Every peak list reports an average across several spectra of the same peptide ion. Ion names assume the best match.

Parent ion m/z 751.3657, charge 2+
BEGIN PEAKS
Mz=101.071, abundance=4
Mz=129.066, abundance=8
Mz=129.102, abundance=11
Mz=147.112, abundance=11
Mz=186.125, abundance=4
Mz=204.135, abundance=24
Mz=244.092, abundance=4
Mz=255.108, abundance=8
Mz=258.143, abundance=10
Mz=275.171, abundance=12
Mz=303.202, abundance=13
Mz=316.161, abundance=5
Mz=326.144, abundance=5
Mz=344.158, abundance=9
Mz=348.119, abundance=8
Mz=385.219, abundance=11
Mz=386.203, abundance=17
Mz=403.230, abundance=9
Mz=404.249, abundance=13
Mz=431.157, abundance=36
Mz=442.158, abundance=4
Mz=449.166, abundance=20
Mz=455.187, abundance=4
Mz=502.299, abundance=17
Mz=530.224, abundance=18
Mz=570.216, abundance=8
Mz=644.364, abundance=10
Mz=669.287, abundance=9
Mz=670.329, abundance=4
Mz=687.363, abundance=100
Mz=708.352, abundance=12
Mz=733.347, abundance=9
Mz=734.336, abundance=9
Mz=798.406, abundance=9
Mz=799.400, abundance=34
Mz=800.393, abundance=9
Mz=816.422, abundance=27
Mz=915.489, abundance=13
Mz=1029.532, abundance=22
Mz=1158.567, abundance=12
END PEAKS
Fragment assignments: 147.112 -> y1 +K, 275.171 -> y2 +Q, 403.230 -> y3 +Q, 502.299 -> y4 +V, 816.422 -> y7 +QGE, 915.489 -> y8 +V, 1029.532 -> y9 +N, 1158.567 -> y10 +E, 129.066 -> b2 +GA, 344.158 -> b5 +SGA, 129.102 -> y1-H2O, 258.143 -> y2-NH3, 385.219 -> y3-H2O, 386.203 -> y3-NH3, 798.406 -> y7-H2O, 799.400 -> y7-NH3, 255.108 -> b4-H2O, 326.144 -> b5-H2O, 455.187 -> b6-H2O, 570.216 -> b7-NH3, 669.287 -> b8-NH3, 101.071 -> a2, 316.161 -> a5, 244.092 -> int. EN, 800.393 -> y7-NH3 M+1
Call: GASGAENVQGEVQQK
How sure: near certain, 99%
Modifications: none | Molecular formula: C60H100N20O25 | Explained intensity: 50% | Backbone bonds with an ion: 9 of 14 | From protein: Fructose-1,6-bisphosphatase class 1 (fbp, P0A993) | Species: Escherichia coli | Residues whose order the peaks leave open: G1-A2, S3-A5, Q9-E11

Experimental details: Organism: Escherichia coli. Ion dissociation was performed by HCD.